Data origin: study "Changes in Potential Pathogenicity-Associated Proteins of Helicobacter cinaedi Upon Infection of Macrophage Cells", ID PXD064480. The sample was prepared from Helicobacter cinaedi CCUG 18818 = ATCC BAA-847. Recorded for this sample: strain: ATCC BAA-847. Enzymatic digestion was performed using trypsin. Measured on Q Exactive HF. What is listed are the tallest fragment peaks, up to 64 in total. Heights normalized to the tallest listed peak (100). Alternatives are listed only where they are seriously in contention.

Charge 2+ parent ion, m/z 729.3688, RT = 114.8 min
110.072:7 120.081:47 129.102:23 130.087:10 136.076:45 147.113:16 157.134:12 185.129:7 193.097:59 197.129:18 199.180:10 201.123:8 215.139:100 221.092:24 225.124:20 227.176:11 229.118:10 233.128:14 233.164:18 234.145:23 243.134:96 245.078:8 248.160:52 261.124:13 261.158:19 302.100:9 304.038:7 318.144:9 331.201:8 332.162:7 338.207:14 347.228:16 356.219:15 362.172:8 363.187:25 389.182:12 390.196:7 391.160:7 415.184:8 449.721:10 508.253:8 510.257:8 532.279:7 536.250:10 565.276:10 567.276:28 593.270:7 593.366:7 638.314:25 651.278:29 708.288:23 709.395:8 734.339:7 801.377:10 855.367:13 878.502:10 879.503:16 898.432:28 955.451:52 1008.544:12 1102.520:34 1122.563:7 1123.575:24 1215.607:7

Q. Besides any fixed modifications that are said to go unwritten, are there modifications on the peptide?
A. Yes; deamidation on N11.

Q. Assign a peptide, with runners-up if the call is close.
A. ELLFGPYAGFN[+0.9840]TK (confident, 99%)

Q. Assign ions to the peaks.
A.
120.081,immonium F
129.102,y1-H2O
130.087,y1-NH3
136.076,immonium Y
147.113,y1
199.180,internal LL-CO
215.139,a2
225.124,b2-H2O
227.176,internal LL
233.128,internal PY-CO
233.164,internal LF-CO
243.134,b2
248.160,y2
261.124,internal PY
261.158,internal LF
318.144,internal GPY
332.162,internal PYA
338.207,b3-H2O
356.219,b3
363.187,y3
389.182,internal GPYA
391.160,internal AGFN[+0.9840]
449.721,y8 2+
510.257,y4
536.250,internal PYAGF
567.276,y5
638.314,y6
651.278,internal PYAGFN[+0.9840]
801.377,y7
898.432,y8
955.451,y9
1102.520,y10
1215.607,y11

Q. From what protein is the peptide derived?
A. Probable malate:quinone oxidoreductase (mqo, A0AAI8QH39), residues 310 to 322.

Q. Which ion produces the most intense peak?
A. Assignment for m/z 215.139: a2, i.e. the first 2 residues (EL), charge 1+, minus CO.

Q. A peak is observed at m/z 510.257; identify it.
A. Peak at m/z 510.257, assigned y4: the last 4 residues (FNTK), charge 1+.